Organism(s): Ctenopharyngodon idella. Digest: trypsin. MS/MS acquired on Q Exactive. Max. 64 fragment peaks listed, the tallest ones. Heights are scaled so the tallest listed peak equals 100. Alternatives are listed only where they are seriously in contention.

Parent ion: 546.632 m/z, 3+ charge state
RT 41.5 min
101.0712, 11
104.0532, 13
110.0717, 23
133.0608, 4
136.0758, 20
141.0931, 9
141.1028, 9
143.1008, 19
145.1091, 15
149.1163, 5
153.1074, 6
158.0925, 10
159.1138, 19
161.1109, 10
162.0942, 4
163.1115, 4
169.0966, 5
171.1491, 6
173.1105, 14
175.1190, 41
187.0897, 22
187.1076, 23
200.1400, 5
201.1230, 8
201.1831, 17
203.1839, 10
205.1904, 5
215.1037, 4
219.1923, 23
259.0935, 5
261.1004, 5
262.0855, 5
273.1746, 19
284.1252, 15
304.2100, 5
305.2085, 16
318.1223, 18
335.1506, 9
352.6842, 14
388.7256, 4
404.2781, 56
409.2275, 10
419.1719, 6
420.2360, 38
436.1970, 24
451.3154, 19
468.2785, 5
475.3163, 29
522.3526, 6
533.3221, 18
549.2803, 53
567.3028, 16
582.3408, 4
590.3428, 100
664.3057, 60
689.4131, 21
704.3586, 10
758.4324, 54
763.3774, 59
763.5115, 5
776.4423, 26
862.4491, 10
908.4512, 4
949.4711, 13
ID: (itraq8)-VADVSVVDLTC(cam)R (confident)
Mods: an iTRAQ 8-plex tag on the N-terminus and carbamidomethylation on C11; Bonds covered: 11 of 11; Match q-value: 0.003; Cleavage: one end was not made by the enzyme; Order taken from the database: none
Peak identities:
158.0925	y1-NH3
159.1138	internal-VS-CO
169.0966	internal-VS-H2O
175.1190	y1
187.1076	internal-VS
215.1037	internal-DV
262.0855	internal-TC(cam)
318.1223	y2-NH3
335.1506	y2
404.2781	b1
419.1719	y3-NH3
436.1970	y3
475.3163	b2
549.2803	y4
590.3428	b3
664.3057	y5
689.4131	b4
758.4324	b5-H2O
763.3774	y6
776.4423	b5
862.4491	y7
949.4711	y8